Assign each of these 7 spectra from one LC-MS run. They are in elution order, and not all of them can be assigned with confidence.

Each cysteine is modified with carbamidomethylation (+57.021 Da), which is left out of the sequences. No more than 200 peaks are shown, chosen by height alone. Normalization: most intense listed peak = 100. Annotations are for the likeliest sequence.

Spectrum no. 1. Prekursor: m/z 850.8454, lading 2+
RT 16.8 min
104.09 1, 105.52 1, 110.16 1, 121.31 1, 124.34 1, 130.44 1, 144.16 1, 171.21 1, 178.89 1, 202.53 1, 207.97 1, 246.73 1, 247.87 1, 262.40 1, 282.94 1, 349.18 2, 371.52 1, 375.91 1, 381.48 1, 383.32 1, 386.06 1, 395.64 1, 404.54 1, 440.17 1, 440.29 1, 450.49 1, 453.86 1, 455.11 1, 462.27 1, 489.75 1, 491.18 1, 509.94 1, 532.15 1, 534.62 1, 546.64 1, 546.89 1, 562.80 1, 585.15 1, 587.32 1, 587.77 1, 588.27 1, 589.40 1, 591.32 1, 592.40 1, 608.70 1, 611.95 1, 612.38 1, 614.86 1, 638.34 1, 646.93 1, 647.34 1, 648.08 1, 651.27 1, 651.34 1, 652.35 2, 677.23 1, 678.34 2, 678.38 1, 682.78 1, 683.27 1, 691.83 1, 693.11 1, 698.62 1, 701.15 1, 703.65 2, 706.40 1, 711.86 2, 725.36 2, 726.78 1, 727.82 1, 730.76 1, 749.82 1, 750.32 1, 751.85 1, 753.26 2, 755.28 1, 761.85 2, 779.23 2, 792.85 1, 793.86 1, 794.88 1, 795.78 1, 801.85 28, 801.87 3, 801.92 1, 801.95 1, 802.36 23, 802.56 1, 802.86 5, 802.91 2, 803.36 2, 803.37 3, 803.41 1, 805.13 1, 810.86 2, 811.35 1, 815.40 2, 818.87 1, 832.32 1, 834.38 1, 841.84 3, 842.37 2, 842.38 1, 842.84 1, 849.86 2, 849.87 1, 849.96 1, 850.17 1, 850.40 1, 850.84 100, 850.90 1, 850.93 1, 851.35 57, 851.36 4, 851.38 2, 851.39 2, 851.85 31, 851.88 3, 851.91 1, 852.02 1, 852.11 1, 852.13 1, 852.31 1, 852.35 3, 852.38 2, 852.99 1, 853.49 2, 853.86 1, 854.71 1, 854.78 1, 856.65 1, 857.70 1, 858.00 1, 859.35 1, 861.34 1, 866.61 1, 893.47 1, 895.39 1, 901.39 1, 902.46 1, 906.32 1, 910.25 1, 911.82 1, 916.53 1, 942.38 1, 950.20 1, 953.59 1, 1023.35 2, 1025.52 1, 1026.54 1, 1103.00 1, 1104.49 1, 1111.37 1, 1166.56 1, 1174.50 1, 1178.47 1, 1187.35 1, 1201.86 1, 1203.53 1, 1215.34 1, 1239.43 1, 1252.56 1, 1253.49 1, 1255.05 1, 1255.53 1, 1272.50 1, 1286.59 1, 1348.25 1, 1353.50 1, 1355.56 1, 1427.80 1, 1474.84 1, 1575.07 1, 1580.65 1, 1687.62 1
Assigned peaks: precursor++ 850.84 | precursor++ 13C 851.35 | precursor-H3PO4++ 801.85 | precursor-H2O++ 841.84 | y6 678.34 | y7 815.40 | y3 349.18 | b9 1023.35 | y13++ 13C 750.32 | y10 1104.49 | y13++ 749.82 | y5 591.32 | y4 462.27 | b11 1239.43 | y12-H3PO4 1286.59 | y11-H2O 1253.49 | b14-NH3++ 755.28
Interpretation: SDNLS(ph)DSSHSEISSR - 60%; S(ph)DNLSDSSHSEISSR - 35%

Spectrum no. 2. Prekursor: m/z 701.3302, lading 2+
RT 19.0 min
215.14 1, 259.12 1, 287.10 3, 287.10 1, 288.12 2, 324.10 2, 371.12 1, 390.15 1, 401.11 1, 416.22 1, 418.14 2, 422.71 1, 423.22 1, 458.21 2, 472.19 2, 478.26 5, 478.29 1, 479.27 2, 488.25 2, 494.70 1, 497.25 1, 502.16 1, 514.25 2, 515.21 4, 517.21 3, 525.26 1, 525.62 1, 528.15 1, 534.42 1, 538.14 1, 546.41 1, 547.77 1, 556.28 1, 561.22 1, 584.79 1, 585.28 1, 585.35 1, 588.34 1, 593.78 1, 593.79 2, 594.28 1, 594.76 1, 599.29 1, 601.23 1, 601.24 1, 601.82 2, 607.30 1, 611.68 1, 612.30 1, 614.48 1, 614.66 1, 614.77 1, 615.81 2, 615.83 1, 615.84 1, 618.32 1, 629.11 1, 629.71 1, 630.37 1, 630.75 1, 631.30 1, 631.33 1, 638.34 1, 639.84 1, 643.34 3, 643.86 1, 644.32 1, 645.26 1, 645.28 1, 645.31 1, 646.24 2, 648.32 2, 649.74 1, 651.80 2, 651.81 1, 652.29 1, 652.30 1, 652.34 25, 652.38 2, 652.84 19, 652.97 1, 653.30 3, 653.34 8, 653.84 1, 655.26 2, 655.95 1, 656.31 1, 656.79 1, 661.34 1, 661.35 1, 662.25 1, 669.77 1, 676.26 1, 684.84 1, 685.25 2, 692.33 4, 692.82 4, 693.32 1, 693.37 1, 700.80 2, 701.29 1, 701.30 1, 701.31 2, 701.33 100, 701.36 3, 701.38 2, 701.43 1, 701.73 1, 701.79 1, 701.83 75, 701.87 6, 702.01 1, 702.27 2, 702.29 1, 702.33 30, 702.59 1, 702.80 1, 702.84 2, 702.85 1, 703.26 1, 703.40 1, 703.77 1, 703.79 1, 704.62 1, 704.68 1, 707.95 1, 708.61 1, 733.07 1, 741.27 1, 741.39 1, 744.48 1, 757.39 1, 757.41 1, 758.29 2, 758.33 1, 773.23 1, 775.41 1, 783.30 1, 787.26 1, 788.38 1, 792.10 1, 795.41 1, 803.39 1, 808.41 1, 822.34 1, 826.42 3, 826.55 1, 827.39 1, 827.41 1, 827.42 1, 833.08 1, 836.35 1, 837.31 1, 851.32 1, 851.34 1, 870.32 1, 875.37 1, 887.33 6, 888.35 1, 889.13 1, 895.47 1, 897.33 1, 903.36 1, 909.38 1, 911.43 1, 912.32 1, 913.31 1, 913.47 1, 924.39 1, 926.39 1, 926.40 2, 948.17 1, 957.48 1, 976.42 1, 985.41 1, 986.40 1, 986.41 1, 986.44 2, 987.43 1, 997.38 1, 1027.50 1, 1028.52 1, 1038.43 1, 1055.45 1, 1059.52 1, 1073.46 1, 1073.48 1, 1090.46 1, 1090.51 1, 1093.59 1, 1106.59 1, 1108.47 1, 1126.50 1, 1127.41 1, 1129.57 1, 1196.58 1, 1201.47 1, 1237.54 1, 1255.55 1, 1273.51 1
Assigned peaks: precursor++ 701.33 | precursor-H3PO4++ 652.34 | precursor-H3PO4++ 13C 652.84 | precursor-H3PO4++ 13C2 653.34 | y4 478.26 | precursor-H2O++ 13C 692.82 | precursor-H2O++ 692.33 | b8-H3PO4 826.42 | y4 13C 479.27 | y9-H3PO4++ 488.25 | y8 986.44 | y11-H3PO4++ 601.82 | b4 416.22 | precursor-H3PO4++ 13C3 653.84 | y5 645.26 | b7 757.39 | b10 1108.47 | y9 1073.48 | b6-NH3 612.30 | b11 1255.55 | b8 924.39 | b10-H2O 1090.46 | y10++ 593.78
Interpretation: TNLSGRQS(ph)PSFK - 98%
Calculated mass: 1400.6449 Da | Precursor mass error: +0.6 ppm | Bonds covered: 7 of 11 | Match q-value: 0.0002

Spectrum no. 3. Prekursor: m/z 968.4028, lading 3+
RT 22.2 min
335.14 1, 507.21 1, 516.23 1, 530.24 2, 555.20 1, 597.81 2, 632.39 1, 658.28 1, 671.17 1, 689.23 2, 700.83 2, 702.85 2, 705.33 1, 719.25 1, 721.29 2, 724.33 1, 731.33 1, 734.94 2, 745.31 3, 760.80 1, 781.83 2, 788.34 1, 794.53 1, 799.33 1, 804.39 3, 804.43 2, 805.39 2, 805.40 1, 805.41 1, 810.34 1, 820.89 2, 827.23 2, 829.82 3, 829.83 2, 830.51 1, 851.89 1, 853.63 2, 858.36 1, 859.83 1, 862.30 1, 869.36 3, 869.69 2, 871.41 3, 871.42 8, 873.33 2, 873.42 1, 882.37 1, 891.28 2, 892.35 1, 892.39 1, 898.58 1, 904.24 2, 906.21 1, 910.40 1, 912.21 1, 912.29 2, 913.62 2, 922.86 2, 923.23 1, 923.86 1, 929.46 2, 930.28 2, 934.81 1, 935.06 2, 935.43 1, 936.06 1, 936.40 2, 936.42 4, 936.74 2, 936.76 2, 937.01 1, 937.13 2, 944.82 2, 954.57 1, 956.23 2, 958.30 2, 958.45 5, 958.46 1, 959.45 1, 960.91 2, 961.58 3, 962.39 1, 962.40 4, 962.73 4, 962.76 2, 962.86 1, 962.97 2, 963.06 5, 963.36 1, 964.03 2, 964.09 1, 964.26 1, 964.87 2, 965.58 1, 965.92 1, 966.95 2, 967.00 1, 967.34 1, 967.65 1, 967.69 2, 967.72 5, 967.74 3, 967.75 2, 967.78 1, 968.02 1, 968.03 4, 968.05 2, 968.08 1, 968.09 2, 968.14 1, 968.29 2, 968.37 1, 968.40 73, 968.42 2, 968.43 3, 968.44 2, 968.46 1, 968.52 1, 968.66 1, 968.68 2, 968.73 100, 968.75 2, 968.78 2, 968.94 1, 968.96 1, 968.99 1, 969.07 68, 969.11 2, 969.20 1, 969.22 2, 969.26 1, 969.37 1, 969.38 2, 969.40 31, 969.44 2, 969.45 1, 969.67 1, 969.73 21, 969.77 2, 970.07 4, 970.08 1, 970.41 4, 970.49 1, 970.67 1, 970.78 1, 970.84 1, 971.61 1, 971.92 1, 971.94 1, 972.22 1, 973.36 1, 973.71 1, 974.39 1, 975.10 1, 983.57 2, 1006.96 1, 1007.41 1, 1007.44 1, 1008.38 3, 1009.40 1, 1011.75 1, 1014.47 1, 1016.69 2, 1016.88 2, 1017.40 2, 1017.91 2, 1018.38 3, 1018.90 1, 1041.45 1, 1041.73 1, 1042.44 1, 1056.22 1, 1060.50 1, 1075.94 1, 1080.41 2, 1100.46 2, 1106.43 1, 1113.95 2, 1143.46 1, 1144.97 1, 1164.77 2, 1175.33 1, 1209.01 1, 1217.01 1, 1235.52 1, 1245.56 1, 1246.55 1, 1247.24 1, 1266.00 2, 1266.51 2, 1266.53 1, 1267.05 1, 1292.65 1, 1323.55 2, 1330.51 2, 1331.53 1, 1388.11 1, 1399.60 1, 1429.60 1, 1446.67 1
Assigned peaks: precursor+++ 968.40 | y9 871.42 | y10 958.45 | precursor-H2O+++ 13C 962.73 | b19-NH3++ 1008.38 | b15++ 829.82 | b14-H3PO4++ 745.31 | y11++ 530.24 | b18-NH3++ 964.87 | b8-NH3 873.33 | b26++ 1330.51 | b17++ 922.86 | b19++ 1016.88 | y20++ 1007.41 | y17++ 851.89 | y10 13C 959.45 | precursor-H2O+++ 962.39 | y23++ 1143.46 | y13 1245.56 | y13 13C 1246.55 | b18++ 973.36
Interpretation: MEIDESNAGS(ph)SKEEAGETSPADESGAPK - 40%; MEIDESNAGSS(ph)KEEAGETSPADESGAPK - 35%; MEIDES(ph)NAGSSKEEAGETSPADESGAPK - 5%

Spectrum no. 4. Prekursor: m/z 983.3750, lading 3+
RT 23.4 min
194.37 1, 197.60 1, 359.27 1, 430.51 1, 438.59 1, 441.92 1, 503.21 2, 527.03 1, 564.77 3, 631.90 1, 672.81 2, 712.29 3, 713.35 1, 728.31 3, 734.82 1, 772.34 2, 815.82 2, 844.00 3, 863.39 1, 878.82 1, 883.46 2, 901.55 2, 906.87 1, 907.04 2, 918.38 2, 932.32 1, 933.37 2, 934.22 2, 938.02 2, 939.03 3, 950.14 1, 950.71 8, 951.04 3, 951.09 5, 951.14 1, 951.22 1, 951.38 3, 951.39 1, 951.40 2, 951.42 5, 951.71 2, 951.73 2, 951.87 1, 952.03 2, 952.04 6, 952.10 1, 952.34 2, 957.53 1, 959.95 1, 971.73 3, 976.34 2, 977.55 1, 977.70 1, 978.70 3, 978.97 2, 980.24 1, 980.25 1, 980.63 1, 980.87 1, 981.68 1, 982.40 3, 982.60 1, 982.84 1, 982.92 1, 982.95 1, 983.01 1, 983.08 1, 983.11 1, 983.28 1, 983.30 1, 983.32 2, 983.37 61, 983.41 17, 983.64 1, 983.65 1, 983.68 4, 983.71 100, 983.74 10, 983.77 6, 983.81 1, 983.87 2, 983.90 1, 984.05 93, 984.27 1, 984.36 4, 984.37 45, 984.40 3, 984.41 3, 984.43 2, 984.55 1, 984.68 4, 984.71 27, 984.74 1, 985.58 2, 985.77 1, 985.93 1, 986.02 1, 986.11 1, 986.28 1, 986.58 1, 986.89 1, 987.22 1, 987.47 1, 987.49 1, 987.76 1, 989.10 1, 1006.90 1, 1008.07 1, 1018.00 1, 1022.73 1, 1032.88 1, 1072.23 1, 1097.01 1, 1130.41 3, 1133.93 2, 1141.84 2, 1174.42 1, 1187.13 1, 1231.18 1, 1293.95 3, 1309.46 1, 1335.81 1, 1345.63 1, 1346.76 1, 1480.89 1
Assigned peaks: precursor+++ 983.37 | precursor-H3PO4+++ 950.71 | y12++ 712.29 | b22++ 1293.95 | precursor-H3PO4+++ 13C 951.04 | y8 883.46 | b11 1309.46 | y6 713.35 | precursor-NH3+++ 977.70
Interpretation: DDSTHES(ph)LSQESES(ph)EEDGIHVDSQK - 15%; DDS(ph)THESLSQESES(ph)EEDGIHVDSQK - 15%; DDST(ph)HESLSQESES(ph)EEDGIHVDSQK - 10%; DDSTHESLS(ph)QESES(ph)EEDGIHVDSQK - 10%

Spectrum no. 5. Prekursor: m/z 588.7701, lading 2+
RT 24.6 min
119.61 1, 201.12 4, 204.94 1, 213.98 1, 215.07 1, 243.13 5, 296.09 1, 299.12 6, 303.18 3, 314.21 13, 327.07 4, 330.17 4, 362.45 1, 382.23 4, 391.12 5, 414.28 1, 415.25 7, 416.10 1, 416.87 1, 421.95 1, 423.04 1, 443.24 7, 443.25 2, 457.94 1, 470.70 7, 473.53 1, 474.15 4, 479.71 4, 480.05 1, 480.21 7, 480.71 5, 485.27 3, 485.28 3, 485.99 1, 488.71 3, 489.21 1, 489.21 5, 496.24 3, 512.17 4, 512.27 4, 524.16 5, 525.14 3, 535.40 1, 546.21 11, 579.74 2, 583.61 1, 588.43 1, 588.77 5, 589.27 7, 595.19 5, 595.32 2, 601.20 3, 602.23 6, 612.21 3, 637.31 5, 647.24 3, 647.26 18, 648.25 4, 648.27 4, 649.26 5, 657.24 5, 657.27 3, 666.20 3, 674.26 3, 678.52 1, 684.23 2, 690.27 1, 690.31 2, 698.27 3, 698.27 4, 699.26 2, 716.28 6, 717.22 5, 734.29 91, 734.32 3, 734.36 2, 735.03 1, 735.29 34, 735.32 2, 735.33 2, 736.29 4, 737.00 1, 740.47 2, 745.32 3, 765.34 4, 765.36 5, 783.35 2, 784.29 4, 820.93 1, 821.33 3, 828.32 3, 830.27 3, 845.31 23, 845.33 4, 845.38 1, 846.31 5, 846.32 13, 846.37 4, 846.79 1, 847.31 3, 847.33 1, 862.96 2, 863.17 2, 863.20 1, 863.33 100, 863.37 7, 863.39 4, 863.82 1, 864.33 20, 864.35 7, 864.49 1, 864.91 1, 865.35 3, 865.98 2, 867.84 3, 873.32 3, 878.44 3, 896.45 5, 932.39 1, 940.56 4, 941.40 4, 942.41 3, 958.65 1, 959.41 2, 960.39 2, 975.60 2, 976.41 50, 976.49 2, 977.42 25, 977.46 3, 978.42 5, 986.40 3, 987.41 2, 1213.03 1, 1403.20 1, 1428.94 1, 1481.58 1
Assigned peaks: y6 863.33 | y5 734.29 | y7 976.41 | y7 13C 977.42 | y6-H2O 845.31 | y4 647.26 | b3 314.21 | y3 546.21 | precursor++ 13C 589.27 | y5-H2O 716.28 | y6-NH3 846.31 | y7 13C2 978.42 | precursor++ 588.77 | b2 201.12 | y4 13C 648.25 | b5-H2O 512.27 | LES internal 330.17 | y7++ 488.71 | y2 303.18 | b4 443.25
Interpretation: SLLESTY(ph)QR - 99%
Calculated mass: 1175.5224 Da | Precursor mass error: +2.8 ppm | Bonds covered: 6 of 8 | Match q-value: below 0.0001

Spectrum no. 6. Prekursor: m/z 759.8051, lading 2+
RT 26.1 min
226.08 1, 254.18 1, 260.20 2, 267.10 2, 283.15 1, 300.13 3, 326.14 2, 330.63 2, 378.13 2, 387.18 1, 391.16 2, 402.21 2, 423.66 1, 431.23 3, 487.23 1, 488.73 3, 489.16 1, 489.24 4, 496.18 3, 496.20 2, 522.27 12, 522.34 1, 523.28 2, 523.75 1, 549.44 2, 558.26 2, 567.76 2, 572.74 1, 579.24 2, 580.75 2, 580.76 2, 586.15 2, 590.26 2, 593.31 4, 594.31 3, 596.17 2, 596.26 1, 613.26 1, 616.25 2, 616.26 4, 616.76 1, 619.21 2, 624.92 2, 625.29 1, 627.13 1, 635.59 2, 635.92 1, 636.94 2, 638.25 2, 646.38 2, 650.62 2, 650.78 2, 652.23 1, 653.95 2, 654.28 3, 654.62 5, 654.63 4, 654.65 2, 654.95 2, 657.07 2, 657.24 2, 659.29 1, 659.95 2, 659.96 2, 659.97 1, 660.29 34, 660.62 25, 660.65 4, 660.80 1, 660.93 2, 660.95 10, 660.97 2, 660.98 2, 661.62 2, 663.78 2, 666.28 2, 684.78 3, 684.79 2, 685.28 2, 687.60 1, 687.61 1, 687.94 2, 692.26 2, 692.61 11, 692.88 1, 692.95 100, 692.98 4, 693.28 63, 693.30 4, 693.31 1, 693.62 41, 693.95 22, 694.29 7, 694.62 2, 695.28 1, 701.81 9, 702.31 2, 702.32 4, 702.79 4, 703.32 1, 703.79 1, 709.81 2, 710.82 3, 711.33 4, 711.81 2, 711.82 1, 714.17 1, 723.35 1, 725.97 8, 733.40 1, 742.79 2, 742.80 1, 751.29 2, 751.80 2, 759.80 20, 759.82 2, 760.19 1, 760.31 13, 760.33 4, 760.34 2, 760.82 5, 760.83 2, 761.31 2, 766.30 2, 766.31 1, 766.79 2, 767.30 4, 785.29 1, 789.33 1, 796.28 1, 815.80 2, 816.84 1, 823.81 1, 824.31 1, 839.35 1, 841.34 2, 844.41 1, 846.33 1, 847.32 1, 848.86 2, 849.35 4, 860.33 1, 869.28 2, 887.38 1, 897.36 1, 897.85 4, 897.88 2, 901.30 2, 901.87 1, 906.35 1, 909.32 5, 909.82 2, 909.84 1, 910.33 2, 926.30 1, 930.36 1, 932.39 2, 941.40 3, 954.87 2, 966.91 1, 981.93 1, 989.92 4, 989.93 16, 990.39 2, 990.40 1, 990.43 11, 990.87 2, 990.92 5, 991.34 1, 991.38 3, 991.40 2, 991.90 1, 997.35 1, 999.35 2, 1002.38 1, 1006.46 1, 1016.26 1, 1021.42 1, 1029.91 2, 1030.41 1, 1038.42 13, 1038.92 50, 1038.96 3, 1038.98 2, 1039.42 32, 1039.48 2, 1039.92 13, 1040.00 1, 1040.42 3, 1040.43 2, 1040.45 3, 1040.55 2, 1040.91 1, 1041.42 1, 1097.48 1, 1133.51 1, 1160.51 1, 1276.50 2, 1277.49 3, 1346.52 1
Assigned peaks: precursor++ 759.80 | precursor++ 13C 760.31 | y4 522.27 | precursor++ 13C2 760.82 | y12++ 702.79 | y8-H3PO4++ 489.24 | y5 593.31 | precursor-H3PO4++ 710.82 | b3 300.13 | precursor-NH3++ 751.29 | precursor++ 13C3 761.31 | y11 1276.50 | precursor-NH3++ 13C 751.80 | y9-H2O++ 572.74 | b9 997.35 | b2-NH3 226.08 | b8 926.30
Interpretation: NQGGSS(ph)WEAPYSR - 70%; NQGGS(ph)SWEAPYSR - 20%

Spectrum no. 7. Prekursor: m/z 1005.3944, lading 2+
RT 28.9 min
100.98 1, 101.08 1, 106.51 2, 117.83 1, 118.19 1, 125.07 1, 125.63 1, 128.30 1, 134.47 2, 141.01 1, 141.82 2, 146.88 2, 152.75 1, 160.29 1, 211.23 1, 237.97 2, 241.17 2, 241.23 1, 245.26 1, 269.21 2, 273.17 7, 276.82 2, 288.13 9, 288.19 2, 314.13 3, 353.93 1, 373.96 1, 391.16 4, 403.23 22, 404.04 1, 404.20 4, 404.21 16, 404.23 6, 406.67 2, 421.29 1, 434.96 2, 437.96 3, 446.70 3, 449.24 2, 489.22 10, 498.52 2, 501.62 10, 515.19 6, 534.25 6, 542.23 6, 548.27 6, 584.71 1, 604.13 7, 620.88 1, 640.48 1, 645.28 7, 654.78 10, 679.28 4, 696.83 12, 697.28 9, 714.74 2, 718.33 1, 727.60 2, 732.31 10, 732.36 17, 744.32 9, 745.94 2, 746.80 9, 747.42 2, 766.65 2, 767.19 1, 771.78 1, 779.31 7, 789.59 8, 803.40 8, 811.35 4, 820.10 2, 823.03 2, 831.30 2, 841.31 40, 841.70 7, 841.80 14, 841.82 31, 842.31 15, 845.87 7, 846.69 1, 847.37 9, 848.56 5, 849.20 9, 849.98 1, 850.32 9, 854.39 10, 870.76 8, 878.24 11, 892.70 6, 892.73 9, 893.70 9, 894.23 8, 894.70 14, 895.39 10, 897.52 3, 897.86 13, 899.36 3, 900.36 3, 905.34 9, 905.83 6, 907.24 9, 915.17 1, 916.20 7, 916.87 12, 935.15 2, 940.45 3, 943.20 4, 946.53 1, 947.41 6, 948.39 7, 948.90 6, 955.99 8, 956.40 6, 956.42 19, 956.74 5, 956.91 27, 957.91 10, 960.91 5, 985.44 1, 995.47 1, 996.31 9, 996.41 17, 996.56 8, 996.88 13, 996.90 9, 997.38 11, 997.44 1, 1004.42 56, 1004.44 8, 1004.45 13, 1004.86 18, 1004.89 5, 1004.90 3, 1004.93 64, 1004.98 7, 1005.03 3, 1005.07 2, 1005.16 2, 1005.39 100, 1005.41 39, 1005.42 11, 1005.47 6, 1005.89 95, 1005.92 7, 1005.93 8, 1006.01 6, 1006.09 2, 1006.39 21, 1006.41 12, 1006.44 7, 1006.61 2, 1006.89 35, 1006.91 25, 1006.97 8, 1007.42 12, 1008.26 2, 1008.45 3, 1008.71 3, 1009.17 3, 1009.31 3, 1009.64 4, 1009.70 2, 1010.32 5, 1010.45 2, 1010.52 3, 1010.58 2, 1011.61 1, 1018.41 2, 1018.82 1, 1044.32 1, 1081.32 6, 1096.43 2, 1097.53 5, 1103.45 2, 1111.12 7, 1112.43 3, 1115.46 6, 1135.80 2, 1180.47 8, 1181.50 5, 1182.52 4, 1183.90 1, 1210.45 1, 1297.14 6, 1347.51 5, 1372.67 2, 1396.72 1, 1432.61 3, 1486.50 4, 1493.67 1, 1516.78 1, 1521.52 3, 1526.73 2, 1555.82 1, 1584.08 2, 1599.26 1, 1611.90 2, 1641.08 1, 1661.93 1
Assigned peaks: precursor++ 1005.39 | y6 732.36 | precursor-NH3++ 996.88 | precursor-NH3++ 13C 997.38 | b8-H3PO4 732.31 | y10 1180.47 | b7-H3PO4 645.28 | precursor-H3PO4++ 956.40 | y4 534.25 | y7 899.36 | y7 13C 900.36
Interpretation: S(ph)LNSSSSSPPSS(ph)PTMMPR - 40%; SLNSSSSS(ph)PPSS(ph)PTMMPR - 15%; SLNSSSS(ph)SPPSS(ph)PTMMPR - 10%; SLNS(ph)SSSSPPSS(ph)PTMMPR - 5%

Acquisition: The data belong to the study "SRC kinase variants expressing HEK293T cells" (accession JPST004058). The sample material stems from Homo sapiens. HEK293T cells expressing GFP-fused SRC kinase domain variants were compared with GFP-only control cells. Phosphopeptides were enriched and analysed by phosphoproteomics to study the effects of the variants. The sample: strain: HEK293T; material: cell lysate; extract: TiO2 phosphopeptide enrichment. Digestion of the proteins employed trypsin.